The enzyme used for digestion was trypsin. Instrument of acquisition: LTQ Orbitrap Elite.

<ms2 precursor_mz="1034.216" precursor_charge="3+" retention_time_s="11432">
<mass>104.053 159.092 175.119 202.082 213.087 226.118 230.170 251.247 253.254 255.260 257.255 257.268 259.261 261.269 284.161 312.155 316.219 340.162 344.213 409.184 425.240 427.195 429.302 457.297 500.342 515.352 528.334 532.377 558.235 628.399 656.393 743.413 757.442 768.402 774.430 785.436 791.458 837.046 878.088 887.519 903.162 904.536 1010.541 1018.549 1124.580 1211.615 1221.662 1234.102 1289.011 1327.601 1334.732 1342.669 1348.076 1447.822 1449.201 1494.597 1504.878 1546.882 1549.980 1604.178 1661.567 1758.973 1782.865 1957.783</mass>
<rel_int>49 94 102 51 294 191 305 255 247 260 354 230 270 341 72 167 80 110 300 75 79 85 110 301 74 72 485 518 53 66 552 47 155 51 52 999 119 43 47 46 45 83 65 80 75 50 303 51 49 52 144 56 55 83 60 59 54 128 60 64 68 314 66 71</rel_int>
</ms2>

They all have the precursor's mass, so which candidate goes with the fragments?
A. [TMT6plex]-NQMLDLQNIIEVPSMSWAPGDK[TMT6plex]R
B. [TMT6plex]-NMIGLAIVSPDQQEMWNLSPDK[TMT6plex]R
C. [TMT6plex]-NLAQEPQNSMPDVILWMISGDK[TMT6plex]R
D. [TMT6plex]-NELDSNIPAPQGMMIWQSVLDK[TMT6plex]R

Option C: [TMT6plex]-NLAQEPQNSMPDVILWMISGDK[TMT6plex]R. Matching the b and y ions to the spectrum gives 3 for A, 3 for B, 18 for C and 4 for D.

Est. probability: 99%
What each peak is:
m/z 104.053: imm(M)
m/z 159.092: imm(W)
m/z 175.119: y1
m/z 202.082: int(NS)
m/z 213.087: int(PD)
m/z 226.118: int(PQ)
m/z 230.170: intact tag
m/z 312.155: int(PDV)
m/z 316.219: a1
m/z 340.162: int(PQN)
m/z 344.213: b1
m/z 425.240: int(PDVI)
m/z 427.195: int(PQNS)
m/z 429.302: a2
m/z 457.297: b2
m/z 500.342: a3
m/z 515.352: y2-NH3
m/z 528.334: b3
m/z 532.377: y2
m/z 558.235: int(PQNSM)
m/z 628.399: a4
m/z 656.393: b4
m/z 757.442: a5
m/z 768.402: b5-NH3
m/z 774.430: y5-NH3
m/z 785.436: b5
m/z 791.458: y5
m/z 887.519: y6-NH3
m/z 904.536: y6
m/z 1010.541: b7
m/z 1018.549: y7-NH3
m/z 1124.580: b8
m/z 1211.615: b9
m/z 1221.662: y8
m/z 1334.732: y9
m/z 1342.669: b10
m/z 1447.822: y10
m/z 1546.882: y11
m/z 1758.973: y13